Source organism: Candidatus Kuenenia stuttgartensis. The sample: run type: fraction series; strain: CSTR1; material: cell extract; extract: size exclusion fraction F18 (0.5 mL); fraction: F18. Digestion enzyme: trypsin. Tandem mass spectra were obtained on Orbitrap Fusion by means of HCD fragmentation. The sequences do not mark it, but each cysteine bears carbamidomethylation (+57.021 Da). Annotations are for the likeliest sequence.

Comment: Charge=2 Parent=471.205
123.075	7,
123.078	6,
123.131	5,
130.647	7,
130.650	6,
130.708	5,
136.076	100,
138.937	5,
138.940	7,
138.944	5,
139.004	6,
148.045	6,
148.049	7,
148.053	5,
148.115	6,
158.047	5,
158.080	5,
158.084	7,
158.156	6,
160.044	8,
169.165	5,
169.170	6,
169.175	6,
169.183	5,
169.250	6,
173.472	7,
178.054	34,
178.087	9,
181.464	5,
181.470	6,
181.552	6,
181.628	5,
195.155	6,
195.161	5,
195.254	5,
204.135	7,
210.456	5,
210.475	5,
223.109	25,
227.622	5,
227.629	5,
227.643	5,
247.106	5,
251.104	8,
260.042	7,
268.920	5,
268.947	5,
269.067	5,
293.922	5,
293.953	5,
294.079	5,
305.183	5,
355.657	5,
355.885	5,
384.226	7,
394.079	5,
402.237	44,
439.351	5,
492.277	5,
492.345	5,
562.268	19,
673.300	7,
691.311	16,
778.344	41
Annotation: 136.076 immonium Y | 402.237 y4 | 778.344 y7 | 223.109 a2 | 562.268 y5 | 691.311 y6 | 251.104 b2 | 204.135 y2 | 673.300 y6-H2O | 384.226 y4-H2O | 305.183 y3
Hits:
1) YSECPTGK - 0.99
PTMs: only the fixed ones
Formula: C39H60N10O15S
Theoretical neutral mass: 940.3960 Da
Matched intensity: 46%
Cleavages seen: 6 of 7
Order not shown by the fragments: G7-K8